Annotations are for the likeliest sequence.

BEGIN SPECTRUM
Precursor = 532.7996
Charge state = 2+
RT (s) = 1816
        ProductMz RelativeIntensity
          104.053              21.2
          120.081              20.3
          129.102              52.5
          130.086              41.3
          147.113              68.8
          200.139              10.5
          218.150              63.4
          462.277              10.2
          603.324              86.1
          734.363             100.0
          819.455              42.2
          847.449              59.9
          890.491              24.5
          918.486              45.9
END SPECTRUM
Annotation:
m/z 104.053: Imm-M
m/z 120.081: Imm-F
m/z 129.102: y1-H2O
m/z 130.086: y1-NH3
m/z 147.113: y1
m/z 200.139: y2-H2O
m/z 218.150: y2
m/z 462.277: y4
m/z 603.324: b5
m/z 734.363: b6
m/z 819.455: a7
m/z 847.449: b7
m/z 890.491: a8
m/z 918.486: b8
Putative peptide: RLFADMLAK
Estimated confidence: 0.99
Modified residues: none | Molecular formula: C48H81N13O12S | Mass error: -0.2 ppm | Share of listed intensity explained: 100% | Bond coverage: 4 of 8 | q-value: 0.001 | Organism: Toxoplasma gondii

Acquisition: The sample analysed here came from Toxoplasma gondii RH. The sample: strain: RH Δku80 TATi; material: tachyzoites; treatment: biotin; dose: 150 µM; time: 24 h; medium: ED1 medium in human foreskin fibroblasts; extract: streptavidin pulldown. Enzyme used for proteolysis: trypsin. MS used: Q Exactive.